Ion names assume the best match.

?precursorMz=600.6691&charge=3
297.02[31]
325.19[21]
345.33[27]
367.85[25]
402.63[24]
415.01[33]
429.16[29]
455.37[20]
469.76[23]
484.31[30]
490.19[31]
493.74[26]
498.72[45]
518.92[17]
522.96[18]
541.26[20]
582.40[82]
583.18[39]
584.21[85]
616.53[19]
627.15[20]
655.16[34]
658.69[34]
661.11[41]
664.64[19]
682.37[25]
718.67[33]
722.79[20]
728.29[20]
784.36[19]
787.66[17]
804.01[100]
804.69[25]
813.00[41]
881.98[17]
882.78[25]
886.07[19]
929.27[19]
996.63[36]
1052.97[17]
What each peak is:
| m/z | ion |
|---|---|
| 345.33 | y(3) |
| 402.63 | y(7)++ |
| 429.16 | b(4) |
| 655.16 | b(6) |
| 784.36 | b(7) |
| 996.63 | b(9) |
| 498.72 | b(9)++ |
| 728.29 | b(13)++ |
| 804.69 | b(15)-H2O++ or y(7) |
Top candidate: GKNELLELVQETTGLR
Confidence: 0.90
Alternative assignments: none
Modifications: none
Elemental formula: C77H134N22O27
Mass error: +3.7 ppm
Bonds covered: 5 of 15
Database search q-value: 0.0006
Species: Trichococcus patagoniensis

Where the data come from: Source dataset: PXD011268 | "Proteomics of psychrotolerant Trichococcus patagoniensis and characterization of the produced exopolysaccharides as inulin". The material is from Trichococcus patagoniensis. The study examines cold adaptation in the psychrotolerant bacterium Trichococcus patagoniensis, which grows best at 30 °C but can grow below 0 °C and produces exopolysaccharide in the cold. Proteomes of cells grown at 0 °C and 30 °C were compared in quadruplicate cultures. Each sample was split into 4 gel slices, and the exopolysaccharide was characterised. Recorded for this sample: strain: DSM 18806T; material: cells; treatment: growth at 0 °C; extract: French press lysate, in-gel tryptic digest; fraction: gel slice d. Protease: trypsin. The mass spectrometer used was LTQ Orbitrap, with CID as the fragmentation method. Fragment tolerance: 0.5 m/z.